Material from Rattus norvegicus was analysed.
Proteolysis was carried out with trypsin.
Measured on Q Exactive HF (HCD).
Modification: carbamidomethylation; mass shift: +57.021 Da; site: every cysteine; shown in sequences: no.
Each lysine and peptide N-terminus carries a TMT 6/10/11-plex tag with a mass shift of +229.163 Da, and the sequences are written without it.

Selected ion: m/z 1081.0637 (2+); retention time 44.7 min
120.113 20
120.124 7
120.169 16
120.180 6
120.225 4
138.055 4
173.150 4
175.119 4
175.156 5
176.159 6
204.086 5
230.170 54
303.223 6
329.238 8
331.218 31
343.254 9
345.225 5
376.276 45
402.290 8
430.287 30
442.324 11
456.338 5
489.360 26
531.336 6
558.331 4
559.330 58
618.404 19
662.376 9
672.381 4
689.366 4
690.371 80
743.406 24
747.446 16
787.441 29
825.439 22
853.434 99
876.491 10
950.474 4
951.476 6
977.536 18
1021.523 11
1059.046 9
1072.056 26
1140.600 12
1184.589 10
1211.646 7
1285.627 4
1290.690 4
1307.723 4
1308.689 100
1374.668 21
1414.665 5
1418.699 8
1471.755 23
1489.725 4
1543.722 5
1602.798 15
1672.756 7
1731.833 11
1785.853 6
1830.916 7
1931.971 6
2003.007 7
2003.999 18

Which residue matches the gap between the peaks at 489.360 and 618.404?
The two peaks differ by 129.044; this matches glutamate (E), residue mass 129.043.

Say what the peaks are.
cleaved tag 230.17; a_1 303.22; b_1 331.22; y_1 376.28; a_2 402.29; b_2 430.29; y_2 489.36; a_3 531.34; b_3 559.33; y_3 618.40; a_4 662.38; b_4 690.37; y_4 747.45; a_5 825.44; b_5 853.43; y_5 876.49; y_6 977.54; b_7 1021.52; precursor-H2O²⁺ 1072.06; y_7 1140.60; b_8 1184.59; y_8 1211.65; b_9 1285.63; y_9-H2O 1290.69; y_9 1308.69; b_10 1414.67; y_10 1471.76; b_11 1543.72; y_11 1602.80; b_12 1672.76; y_12 1731.83; b_13 1785.85; y_13 1830.92

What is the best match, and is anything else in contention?
TVEMYPAYTEEELK, 0.99

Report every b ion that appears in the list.
b1, b2, b3, b4, b5, b7, b8, b9, b10, b11, b12 and b13.

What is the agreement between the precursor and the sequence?
Compared with the calculated m/z (1081.0606), the error amounts to +2.9 ppm.

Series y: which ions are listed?
y1, y2, y3, y4, y5, y6, y7, y8, y9, y10, y11, y12 and y13.